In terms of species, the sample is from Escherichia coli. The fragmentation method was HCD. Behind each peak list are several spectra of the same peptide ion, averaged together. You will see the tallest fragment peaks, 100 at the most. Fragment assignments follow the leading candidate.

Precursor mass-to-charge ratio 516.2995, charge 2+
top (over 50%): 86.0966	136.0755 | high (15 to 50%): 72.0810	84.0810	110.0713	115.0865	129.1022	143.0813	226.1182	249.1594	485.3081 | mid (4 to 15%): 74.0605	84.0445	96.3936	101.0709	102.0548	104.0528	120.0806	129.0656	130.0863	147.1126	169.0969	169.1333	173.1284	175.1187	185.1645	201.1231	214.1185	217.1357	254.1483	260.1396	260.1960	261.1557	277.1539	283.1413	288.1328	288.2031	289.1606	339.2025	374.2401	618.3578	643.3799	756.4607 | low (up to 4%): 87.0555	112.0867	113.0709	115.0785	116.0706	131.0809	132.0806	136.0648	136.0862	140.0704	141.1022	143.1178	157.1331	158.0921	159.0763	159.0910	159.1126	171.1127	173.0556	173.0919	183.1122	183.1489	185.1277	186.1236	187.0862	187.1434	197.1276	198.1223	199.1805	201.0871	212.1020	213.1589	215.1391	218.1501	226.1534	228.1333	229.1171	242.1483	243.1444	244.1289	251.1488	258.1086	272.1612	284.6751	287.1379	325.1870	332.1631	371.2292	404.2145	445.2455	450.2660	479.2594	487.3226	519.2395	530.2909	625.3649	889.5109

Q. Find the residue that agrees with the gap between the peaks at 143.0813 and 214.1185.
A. Subtraction gives 71.0372, which matches the residue mass of alanine (A) (71.0371).

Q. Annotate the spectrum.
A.
- K-NH3 immonium, 84.0810
- L/I immonium, 86.0966
- N immonium, 87.0555
- M immonium, 104.0528
- a2, 115.0865
- y1-H2O, 129.1022
- y1-NH3, 130.0863
- b2, 143.0813
- y1, 147.1126
- a3, 186.1236
- b3, 214.1185
- y2-H2O, 243.1444
- y2-NH3, 244.1289
- internal-ASL-H2O, 254.1483
- y2, 261.1557
- internal-ASL, 272.1612
- b4-H2O, 283.1413
- internal-SLM, 332.1631
- y3, 374.2401
- internal-SLML, 445.2455
- y4, 487.3226
- y5, 618.3578
- y8, 889.5109

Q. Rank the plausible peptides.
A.
* AAASLMLLNK 99%

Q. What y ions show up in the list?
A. y1, y2, y3, y4, y5 and y8.

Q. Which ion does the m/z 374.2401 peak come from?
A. The ion at m/z 374.2401 is y3, corresponding to the last 3 residues (LNK), charge 1+.

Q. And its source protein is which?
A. Hydrogenase maturation factor HypB (hypB, P0AAN3), residues 230 to 239.

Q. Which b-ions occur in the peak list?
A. b2 and b3.